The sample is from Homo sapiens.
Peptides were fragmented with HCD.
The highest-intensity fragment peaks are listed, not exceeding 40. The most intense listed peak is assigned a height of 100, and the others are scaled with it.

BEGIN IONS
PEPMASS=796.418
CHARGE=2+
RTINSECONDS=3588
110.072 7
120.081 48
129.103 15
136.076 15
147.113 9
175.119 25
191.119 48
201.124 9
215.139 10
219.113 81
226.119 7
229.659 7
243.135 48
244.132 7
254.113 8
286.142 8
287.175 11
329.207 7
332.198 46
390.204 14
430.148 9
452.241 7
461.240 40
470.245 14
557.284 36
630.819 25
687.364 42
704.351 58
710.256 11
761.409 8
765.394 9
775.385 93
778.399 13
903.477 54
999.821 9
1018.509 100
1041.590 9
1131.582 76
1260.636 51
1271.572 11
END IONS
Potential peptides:
* AFLEIDKAFSSHAR (99%)
Modified residues: none
Elemental formula: C72H110N20O21
Share of listed intensity explained: 84%
From protein: Protein phosphatase Mn(2+)-dependent 1K (PPM1K, Q8N3J5)
Protein's organism: Homo sapiens
Precursor neutral mass: 1590.821 Da
Order not shown by the fragments: A1-F2, S11-A13
Assignments:
- y1, 175.119
- y4, 470.245
- y5, 557.284
- y6, 704.351
- y7, 775.385
- y8, 903.477
- y8(2+), 452.241
- y9, 1018.509
- y10, 1131.582
- y11, 1260.636
- y11(2+), 630.819
- y12(2+), 687.364
- b2, 219.113
- b3, 332.198
- b4, 461.240
- a2, 191.119
- internal-LE-28, 215.139
- internal-LE, 243.135
- internal-DK, 244.132
- internal-FLE, 390.204
- H immonium, 110.072
- F immonium, 120.081